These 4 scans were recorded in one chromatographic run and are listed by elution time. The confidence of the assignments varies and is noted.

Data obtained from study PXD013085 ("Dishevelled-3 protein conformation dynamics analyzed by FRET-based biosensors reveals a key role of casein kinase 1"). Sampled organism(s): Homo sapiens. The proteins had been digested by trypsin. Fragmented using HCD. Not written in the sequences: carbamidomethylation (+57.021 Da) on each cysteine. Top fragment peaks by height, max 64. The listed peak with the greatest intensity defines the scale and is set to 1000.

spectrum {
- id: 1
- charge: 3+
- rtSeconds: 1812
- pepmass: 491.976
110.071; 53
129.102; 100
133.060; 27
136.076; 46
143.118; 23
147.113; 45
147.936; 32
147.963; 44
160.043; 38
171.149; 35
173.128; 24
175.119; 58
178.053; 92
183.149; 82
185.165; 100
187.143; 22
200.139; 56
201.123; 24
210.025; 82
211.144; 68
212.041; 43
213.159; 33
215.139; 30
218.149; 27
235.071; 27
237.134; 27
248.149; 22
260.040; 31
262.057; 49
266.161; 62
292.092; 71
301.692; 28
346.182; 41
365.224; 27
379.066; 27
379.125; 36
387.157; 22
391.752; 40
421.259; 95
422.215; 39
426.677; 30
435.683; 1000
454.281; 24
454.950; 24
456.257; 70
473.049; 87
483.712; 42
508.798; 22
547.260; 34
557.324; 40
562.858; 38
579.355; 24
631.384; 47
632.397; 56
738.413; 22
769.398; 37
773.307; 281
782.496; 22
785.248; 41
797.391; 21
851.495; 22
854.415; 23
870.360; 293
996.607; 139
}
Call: IVHKPGPITLTVAK (90%)
Modifications: none | Calculated mass: 1472.9079 Da | Explained intensity: 20% | Cleavages seen: 8 of 13 | Taxon: Homo sapiens | Termini: one end was not made by the enzyme | Residues whose order the peaks leave open: P5-P7, I8-T11
Matched peaks: {"147.113": "y1", "218.149": "y2", "996.607": "y10", "562.858": "y11^2+", "631.384": "y12^2+", "421.259": "y12^3+", "454.281": "y13^3+", "213.159": "b2", "365.224": "b7^2+", "579.355": "b11^2+", "129.102": "y1-H2O", "200.139": "y2-H2O", "201.123": "y2-NH3", "185.165": "a2", "110.071": "imm(H)"}

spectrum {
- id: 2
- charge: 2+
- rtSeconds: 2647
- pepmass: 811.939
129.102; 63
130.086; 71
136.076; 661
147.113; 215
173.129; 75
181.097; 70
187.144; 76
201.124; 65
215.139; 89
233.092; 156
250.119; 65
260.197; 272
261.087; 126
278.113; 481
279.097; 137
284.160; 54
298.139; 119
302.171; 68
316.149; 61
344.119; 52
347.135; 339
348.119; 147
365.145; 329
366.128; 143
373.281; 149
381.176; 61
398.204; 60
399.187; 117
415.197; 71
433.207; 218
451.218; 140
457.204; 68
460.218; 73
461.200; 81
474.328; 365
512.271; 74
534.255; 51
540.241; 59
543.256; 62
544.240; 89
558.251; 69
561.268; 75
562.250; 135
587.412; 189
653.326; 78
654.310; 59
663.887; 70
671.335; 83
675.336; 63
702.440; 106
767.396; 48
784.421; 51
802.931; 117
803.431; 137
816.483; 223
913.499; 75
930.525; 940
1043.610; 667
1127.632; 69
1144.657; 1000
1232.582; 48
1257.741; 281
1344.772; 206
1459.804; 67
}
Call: YNSLTINNDITLLK via the M+1 peak (80%); YN[Deamidated]SLTINNDITLLK (10%)
Taxon: Bos taurus
Matched peaks for the leading candidate: {"147.113": "y1", "260.197": "y2", "373.281": "y3", "474.328": "y4", "587.412": "y5", "702.440": "y6", "816.483": "y7", "930.525": "y8", "1043.610": "y9", "1144.657": "y10", "1257.741": "y11", "1344.772": "y12", "278.113": "b2", "365.145": "b3", "129.102": "y1-H2O", "130.086": "y1-NH3", "913.499": "y8-NH3", "1127.632": "y10-NH3", "663.887": "y12-H2O^2+", "261.087": "b2-NH3", "347.135": "b3-H2O", "348.119": "b3-NH3", "460.218": "b4-H2O", "461.200": "b4-NH3", "561.268": "b5-H2O", "562.250": "b5-NH3", "675.336": "b6-NH3", "1232.582": "b11-NH3", "250.119": "a2", "802.931": "p-NH3^2+", "173.129": "internal SL-CO", "187.144": "internal LT-CO", "201.124": "internal SL", "215.139": "internal LT", "284.160": "internal SLT-H2O", "302.171": "internal SLT", "344.119": "internal NND", "457.204": "internal INND", "136.076": "imm(Y)", "803.431": "p-NH3^2+ M+1"}

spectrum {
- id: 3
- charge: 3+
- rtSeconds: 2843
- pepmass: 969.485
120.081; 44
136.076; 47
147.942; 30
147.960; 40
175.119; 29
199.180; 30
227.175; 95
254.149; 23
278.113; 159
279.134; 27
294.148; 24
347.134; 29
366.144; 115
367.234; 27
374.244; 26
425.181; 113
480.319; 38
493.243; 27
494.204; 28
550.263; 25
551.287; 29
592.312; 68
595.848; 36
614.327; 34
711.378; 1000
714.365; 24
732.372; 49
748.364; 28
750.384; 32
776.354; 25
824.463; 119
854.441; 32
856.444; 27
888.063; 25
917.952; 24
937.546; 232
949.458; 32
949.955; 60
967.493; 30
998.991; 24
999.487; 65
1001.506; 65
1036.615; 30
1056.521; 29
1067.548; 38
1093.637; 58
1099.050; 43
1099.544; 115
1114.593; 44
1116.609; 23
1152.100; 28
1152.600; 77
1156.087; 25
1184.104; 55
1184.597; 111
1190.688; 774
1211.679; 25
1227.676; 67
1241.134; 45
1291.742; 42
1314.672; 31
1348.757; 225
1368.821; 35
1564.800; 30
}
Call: YNFLGISIVGQSN[Deamidated]ERGDGGIYIGSIM[Oxidation]K via the M+1 peak (70%); YNFLGISIVGQ[Deamidated]SNERGDGGIYIGSIM[Oxidation]K via the M+1 peak (20%)
Matched peaks for the leading candidate: {"294.148": "y2", "551.287": "y5", "949.955": "y18^2+", "999.487": "y19^2+", "1099.544": "y21^2+", "1156.087": "y22^2+", "1184.597": "y23^2+", "1241.134": "y24^2+", "1314.672": "y25^2+", "278.113": "b2", "425.181": "b3", "917.952": "y18-CH4SO^2+", "1067.548": "y21-CH4SO^2+", "1152.600": "y23-CH4SO^2+", "120.081": "imm(F)", "136.076": "imm(Y)"}

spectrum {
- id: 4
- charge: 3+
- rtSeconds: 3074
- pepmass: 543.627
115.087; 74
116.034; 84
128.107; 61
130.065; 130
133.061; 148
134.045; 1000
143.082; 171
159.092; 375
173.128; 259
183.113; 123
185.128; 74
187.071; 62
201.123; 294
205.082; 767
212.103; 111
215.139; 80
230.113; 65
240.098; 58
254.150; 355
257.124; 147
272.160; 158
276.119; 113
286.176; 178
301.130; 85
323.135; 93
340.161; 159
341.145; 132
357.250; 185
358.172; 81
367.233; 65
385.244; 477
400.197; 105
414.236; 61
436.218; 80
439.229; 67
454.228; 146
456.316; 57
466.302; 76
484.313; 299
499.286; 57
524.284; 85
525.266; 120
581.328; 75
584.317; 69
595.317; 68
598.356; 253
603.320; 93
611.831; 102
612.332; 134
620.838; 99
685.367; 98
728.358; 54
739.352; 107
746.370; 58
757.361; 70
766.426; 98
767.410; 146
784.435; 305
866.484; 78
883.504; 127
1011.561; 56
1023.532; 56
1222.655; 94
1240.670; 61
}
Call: VTALVNWVQQTLAAN[Deamidated] (98%)
Modifications: deamidation on N15 | Calculated mass: 1627.8570 Da | Explained intensity: 78% | Cleavages seen: 12 of 14 | Taxon: Bos taurus | Residues whose order the peaks leave open: V1-T2, Q10-T11
Matched peaks: {"134.045": "y1", "205.082": "y2", "276.119": "y3", "746.370": "y7", "201.123": "b2", "272.160": "b3", "385.244": "b4", "484.313": "b5", "598.356": "b6", "784.435": "b7", "883.504": "b8", "1011.561": "b9", "1240.670": "b11", "116.034": "y1-H2O", "187.071": "y2-H2O", "728.358": "y7-H2O", "183.113": "b2-H2O", "254.150": "b3-H2O", "367.233": "b4-H2O", "466.302": "b5-H2O", "581.328": "b6-NH3", "766.426": "b7-H2O", "767.410": "b7-NH3", "866.484": "b8-NH3", "1222.655": "b11-H2O", "173.128": "a2", "357.250": "a4", "456.316": "a5", "115.087": "internal AA-CO", "143.082": "internal AA", "185.128": "internal AL", "212.103": "internal QT-H2O", "215.139": "internal TL", "230.113": "internal QT", "257.124": "internal QQ", "286.176": "internal TAL", "301.130": "internal NW", "340.161": "internal QQT-H2O", "358.172": "internal QQT", "400.197": "internal VNW", "414.236": "internal QTLA", "159.092": "imm(W)"}